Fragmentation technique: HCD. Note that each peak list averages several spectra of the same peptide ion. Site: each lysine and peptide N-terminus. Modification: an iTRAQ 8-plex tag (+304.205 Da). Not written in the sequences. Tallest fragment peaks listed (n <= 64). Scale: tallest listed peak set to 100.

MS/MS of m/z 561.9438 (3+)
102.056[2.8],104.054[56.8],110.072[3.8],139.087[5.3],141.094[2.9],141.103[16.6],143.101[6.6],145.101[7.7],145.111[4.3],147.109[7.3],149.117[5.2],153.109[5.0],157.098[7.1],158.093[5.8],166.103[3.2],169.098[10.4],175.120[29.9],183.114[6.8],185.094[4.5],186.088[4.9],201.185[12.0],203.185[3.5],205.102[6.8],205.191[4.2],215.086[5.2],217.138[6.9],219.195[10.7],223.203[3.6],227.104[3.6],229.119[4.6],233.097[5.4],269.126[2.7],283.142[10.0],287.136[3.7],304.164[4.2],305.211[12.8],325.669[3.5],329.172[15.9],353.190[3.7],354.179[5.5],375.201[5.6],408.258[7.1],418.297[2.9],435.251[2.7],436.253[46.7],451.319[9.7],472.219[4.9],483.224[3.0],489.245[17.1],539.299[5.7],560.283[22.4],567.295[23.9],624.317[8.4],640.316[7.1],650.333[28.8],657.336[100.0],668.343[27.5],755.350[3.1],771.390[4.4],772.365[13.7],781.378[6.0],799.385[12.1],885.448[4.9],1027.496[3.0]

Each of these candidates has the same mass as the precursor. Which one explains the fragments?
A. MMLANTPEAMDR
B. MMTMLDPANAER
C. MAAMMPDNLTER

Selected: B, MMTMLDPANAER. b and y ions matched: 3 for A, 14 for B and 3 for C.

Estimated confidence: 99%
Peak assignments:
mz,ion
657.336,y6
104.054,immonium M
436.253,b1
175.120,y1
650.333,b3-H2O
668.343,b3
567.295,b2
560.283,y5
489.245,y4
141.103,internal-PA-CO
329.172,y6²⁺
772.365,y7
305.211,tag ion
799.385,b4
169.098,internal-PA
283.142,internal-PAN
408.258,a1
640.316,y6-NH3
205.102,internal-MT-CO
781.378,b4-H2O
158.093,y1-NH3
539.299,a2
375.201,y3
354.179,internal-PANA
233.097,internal-MT
215.086,internal-MT-H2O
885.448,y8
186.088,internal-AN
472.219,y4-NH3
229.119,internal-LD
771.390,a4
304.164,y2
287.136,y2-NH3
1027.496,b6
483.224,internal-PANAE
102.056,immonium E